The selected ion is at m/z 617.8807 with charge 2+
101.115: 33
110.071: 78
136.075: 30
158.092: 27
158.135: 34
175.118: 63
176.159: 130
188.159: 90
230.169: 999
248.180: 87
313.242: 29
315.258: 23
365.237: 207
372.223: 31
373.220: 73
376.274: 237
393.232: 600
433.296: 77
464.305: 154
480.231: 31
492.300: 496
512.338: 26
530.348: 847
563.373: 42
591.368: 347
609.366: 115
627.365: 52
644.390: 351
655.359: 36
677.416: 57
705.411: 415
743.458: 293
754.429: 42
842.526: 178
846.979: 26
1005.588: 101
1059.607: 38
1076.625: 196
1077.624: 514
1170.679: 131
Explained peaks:
ion	m/z
y1 +K[TMT6plex]	376.274
y2 +G	433.296
y3 +P	530.348
y4 +N	644.390
y5 +V	743.458
y6 +V	842.526
b1 +[TMT6plex]-Y	393.232
b2 +V	492.300
b3 +V	591.368
b4 +N	705.411
y3-H2O	512.338
y4-NH3	627.365
a1	365.237
a2	464.305
a3	563.373
a4	677.416
precursor-NH3++	609.366
imm Y	136.075
cleaved tag	230.169
Ranked matches:
1. [TMT6plex]-YVVNPGK[TMT6plex] (99%)
Modifications: a TMT 6/10/11-plex tag on the N-terminus and a TMT 6/10/11-plex tag on K7; Formula: C52[13C]8H97N11[15N]2O14; Precursor error: -1.5 ppm; Share of listed intensity explained: 75%; Cleavages seen: 6 of 6; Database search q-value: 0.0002; Observed mass: 1233.747 Da; Order not fixed by the main ion series: none

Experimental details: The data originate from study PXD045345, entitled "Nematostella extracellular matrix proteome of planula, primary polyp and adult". The analysed material came from Nematostella vectensis. The digestion used trypsin. The peptides were measured on Q Exactive.